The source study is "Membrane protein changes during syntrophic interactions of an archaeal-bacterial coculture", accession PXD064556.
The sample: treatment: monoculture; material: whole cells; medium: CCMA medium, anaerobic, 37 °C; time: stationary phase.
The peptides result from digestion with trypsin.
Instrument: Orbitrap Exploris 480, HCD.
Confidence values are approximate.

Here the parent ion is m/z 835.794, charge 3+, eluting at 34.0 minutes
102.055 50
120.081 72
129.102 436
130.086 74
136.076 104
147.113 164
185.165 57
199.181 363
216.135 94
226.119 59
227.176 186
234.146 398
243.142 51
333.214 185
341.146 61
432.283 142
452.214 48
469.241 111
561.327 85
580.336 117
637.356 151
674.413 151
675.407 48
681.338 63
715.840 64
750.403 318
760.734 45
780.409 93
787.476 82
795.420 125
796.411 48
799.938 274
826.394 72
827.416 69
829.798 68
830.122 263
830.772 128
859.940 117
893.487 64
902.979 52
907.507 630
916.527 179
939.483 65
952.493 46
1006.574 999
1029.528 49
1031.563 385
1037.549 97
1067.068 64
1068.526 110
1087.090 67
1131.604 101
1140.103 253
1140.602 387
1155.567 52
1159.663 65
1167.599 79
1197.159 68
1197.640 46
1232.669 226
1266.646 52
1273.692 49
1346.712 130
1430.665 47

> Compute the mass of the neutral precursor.
A neutral mass of 2504.360 Da follows from (m/z − 1.00728) × 3.

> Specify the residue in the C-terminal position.
Lysine, written K.

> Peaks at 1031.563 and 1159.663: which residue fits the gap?
The separation is 128.100, consistent with lysine (K) at residue mass 128.095.

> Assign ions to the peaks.
147.113 [y(1)+] | 234.146 [y(2)+] | 333.214 [y(3)+] | 432.283 [y(4)+] | 561.327 [y(5)+] | 674.413 [y(6)+] | 916.527 [y(8)+] | 1031.563 [y(9)+] | 1159.663 [y(10)+] | 580.336 [y(10)++] | 1273.692 [y(11)+] | 637.356 [y(11)++] | 750.403 [y(13)++] | 799.938 [y(14)++] | 1140.103 [y(19)++] | 227.176 [b(2)+] | 907.507 [b(7)+] | 1006.574 [b(8)+] | 1232.669 [b(10)+] | 1346.712 [b(11)+] | 795.420 [b(13)++] | 859.940 [b(14)++] | 1037.549 [b(17)++] | 1087.090 [b(18)++] | 129.102 [y(1)-H2O+] | 130.086 [y(1)-NH3+] | 216.135 [y(2)-H2O+] | 675.407 [b(5)-H2O+] | 199.181 [a(2)+] | 829.798 [parent-H2O+++] | 830.122 [parent-NH3+++] | 341.146 [int. PEN] | 469.241 [int. PENK] | 102.055 [immonium E] | 120.081 [immonium F] | 136.076 [immonium Y] | 1140.602 [y(19)++ isotope]

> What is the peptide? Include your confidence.
#1 IIFYRVDVPENKDEILEVVSK 99%

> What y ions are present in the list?
y1, y2, y3, y4, y5, y6, y8, y9, y10, y11, y13, y14 and y19.

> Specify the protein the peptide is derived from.
DNA-directed RNA polymerase subunit Rpo4 (rpoF, Q6M126, Methanococcus maripaludis), residues 85 to 105.